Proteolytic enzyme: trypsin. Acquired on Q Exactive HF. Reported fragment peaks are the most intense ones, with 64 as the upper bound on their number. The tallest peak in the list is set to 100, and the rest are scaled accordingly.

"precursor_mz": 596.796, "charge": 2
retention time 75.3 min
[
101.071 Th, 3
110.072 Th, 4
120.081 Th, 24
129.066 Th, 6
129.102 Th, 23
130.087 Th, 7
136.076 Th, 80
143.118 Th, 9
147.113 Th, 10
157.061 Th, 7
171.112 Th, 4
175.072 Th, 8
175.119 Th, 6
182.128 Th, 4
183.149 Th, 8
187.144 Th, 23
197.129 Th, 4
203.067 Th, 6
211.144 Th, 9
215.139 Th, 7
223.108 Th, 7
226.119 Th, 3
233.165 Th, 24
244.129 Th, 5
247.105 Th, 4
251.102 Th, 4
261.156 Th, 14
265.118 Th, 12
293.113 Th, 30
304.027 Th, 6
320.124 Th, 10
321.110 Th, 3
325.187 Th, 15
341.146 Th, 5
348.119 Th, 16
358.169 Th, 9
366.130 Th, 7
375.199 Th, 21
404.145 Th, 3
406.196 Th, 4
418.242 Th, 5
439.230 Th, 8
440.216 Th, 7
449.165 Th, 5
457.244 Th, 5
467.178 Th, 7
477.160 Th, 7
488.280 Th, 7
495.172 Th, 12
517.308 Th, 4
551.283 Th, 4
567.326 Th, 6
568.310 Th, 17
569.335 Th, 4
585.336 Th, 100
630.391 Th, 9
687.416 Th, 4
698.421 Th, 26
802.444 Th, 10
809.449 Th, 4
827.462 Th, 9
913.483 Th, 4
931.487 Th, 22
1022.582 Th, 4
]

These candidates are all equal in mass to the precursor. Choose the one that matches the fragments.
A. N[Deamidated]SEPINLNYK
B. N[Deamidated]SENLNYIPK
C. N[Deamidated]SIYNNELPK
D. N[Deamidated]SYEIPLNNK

D fits best. Matching the b and y ions to the spectrum gives 2 for A, 2 for B, 3 for C and 10 for D.

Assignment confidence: almost certain
Peak labels: 585.336 is y5, 136.076 is immonium Y, 293.113 is int YE, 698.421 is y6, 129.102 is y1-H2O, 375.199 is y3, 568.310 is y5-NH3, 348.119 is b3-H2O, 325.187 is int PLN, 261.156 is y2, 495.172 is b4, 265.118 is int YE-CO, 147.113 is y1, 358.169 is y3-NH3, 211.144 is int IP, 827.462 is y7, 175.072 is a2, 439.230 is int PLNN, 183.149 is int IP-CO, 130.087 is y1-NH3, 467.178 is a4, 366.130 is b3, 488.280 is y4, 223.108 is int SY-CO, 477.160 is b4-H2O, 203.067 is b2, 244.129 is y2-NH3, 809.449 is y7-H2O, 406.196 is int YEI, 251.102 is int SY